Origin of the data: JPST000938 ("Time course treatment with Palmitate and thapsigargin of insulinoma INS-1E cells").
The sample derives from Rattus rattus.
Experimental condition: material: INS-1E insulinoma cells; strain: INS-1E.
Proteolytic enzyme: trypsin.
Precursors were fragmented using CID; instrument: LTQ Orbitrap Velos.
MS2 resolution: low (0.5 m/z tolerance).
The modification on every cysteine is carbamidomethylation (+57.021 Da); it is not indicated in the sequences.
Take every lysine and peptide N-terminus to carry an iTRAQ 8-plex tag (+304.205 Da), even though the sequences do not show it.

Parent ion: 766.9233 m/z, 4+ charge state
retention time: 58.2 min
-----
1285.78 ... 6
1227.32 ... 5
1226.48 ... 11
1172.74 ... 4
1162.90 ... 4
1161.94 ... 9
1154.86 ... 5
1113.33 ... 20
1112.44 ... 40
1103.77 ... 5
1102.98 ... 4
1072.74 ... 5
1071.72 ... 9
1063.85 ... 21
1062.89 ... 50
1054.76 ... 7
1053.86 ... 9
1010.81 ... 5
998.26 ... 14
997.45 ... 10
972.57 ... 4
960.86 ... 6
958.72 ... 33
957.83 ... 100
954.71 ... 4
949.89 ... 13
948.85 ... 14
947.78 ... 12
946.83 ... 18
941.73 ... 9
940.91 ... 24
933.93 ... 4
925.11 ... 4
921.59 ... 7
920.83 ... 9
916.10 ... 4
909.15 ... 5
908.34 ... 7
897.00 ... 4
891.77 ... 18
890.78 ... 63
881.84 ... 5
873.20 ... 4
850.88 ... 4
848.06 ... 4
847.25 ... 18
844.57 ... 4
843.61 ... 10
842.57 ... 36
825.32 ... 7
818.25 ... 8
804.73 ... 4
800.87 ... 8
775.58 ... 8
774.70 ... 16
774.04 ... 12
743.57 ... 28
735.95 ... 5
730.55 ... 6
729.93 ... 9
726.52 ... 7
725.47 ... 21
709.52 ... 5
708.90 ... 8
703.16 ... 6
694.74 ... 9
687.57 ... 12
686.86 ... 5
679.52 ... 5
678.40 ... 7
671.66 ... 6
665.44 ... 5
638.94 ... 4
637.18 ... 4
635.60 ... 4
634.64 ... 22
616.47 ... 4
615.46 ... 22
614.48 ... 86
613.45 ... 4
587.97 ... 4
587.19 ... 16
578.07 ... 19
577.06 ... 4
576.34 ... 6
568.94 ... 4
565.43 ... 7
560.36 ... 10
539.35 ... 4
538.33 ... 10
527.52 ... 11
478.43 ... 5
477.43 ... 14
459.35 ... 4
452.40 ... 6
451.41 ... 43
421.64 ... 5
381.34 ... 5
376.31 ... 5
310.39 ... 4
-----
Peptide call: ATPLSPTVTLSM(+15.99)SADVPLVVEYK + a sodium ion in place of a proton (+21.982 Da) (site open) [0.90]
Measured neutral mass: 3063.664 Da
Annotated peaks: 451.41 = y1 | 614.48 = y2 | 743.57 = y3 | 842.57 = y4 | 694.74 = y9++ | 729.93 = y10++ | 847.25 = y12++ | 890.78 = y13++ | 376.31 = b1 | 477.43 = b2 | 687.57 = b4 | 774.70 = b5 | 972.57 = b7 | 1071.72 = b8 | 1172.74 = b9 | 957.83 = b16++ | 1062.89 = b18++ | 1112.44 = b19++ | 1161.94 = b20++ | 1226.48 = b21++ | 725.47 = y3-H2O | 459.35 = b2-H2O | 1053.86 = b18-H2O++ or b8-H2O | 452.40 = y1 iso1 | 478.43 = b2 iso1 | 615.46 = y2 iso1 | 775.58 = b5 iso1 | 843.61 = y4 iso1 | 1072.74 = b8 iso1